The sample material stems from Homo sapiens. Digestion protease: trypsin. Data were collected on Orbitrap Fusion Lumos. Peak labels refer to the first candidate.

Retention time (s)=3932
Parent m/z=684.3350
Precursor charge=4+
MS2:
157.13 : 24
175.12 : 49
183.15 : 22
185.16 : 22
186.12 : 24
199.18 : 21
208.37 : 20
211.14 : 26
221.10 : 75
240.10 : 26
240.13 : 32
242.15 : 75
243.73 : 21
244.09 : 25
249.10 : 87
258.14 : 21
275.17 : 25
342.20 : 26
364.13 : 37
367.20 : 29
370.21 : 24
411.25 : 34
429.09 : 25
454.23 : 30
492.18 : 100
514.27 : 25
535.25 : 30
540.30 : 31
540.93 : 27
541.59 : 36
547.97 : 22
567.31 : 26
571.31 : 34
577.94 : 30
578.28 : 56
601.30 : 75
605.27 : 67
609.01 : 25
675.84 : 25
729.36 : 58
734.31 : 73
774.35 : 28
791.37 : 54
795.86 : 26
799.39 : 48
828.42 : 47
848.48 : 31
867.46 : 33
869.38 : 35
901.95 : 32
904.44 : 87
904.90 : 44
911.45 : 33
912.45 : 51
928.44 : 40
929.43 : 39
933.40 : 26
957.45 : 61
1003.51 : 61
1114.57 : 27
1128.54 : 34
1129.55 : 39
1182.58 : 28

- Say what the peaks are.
  492.18 -> b4; 904.44 -> y7; 249.10 -> b2; 221.10 -> a2; 734.31 -> b6; 605.27 -> b5; 1003.51 -> y8; 791.37 -> y6; 828.42 -> y13-H2O 2+; 364.13 -> b3; 535.25 -> y4; 577.94 -> b14 3+; 774.35 -> y6-NH3; 1114.57 -> y9-NH3; 933.40 -> b8; 275.17 -> y2; 370.21 -> int(IQQ); 258.14 -> y2-NH3

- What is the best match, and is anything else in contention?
  [Gln->pyro-Glu]-QHDQLEAQKLEYHQVIQQMEQK - firm

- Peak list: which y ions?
  y2, y4, y6, y7 and y8.

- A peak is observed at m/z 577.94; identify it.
  mz=577.94; ion=b14 3+; description=the first 14 residues (QHDQLEAQKLEYHQ), charge 3+